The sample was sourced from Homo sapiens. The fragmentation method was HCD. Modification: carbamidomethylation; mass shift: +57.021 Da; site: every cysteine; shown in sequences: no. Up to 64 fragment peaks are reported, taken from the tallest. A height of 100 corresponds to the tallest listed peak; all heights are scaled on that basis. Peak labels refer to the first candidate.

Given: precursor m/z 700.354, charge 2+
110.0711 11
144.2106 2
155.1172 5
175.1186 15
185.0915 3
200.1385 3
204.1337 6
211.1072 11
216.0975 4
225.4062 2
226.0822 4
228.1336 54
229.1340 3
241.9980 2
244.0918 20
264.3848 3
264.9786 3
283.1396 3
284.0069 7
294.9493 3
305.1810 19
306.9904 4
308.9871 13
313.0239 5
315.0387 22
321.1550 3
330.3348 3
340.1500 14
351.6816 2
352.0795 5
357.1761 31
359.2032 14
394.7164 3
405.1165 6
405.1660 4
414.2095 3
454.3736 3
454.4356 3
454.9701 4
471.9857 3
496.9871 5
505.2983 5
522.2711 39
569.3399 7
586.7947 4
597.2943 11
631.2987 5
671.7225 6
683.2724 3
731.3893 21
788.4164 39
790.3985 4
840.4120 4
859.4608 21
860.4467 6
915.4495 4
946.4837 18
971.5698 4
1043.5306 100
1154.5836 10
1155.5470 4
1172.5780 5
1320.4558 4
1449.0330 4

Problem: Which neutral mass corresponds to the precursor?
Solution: Taking the proton mass 1.00728 off the m/z and then multiplying by 2 gives 1398.693 Da.

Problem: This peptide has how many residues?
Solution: 14 residues.

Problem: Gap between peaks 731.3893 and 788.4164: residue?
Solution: A residue mass of 57.0215, that of glycine (G), matches the observed gap of 57.0271.

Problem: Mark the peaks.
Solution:
| m/z | ion |
|---|---|
| 204.1337 | y2 |
| 305.1810 | y3 |
| 505.2983 | y5 |
| 731.3893 | y7 |
| 788.4164 | y8 |
| 859.4608 | y9 |
| 946.4837 | y10 |
| 1043.5306 | y11 |
| 522.2711 | y11++ |
| 1172.5780 | y12 |
| 586.7947 | y12++ |
| 228.1336 | b2 |
| 357.1761 | b3 |
| 1155.5470 | y12-NH3 |
| 211.1072 | b2-NH3 |
| 340.1500 | b3-NH3 |
| 200.1385 | a2 |
| 185.0915 | int PS |
| 216.0975 | int SAG |
| 226.0822 | int NE-H2O |
| 244.0918 | int NE |

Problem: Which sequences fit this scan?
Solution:
1. INEPSAGPETVTGK	very high, 99%

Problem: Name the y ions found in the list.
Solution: y2, y3, y5, y7, y8, y9, y10, y11 and y12.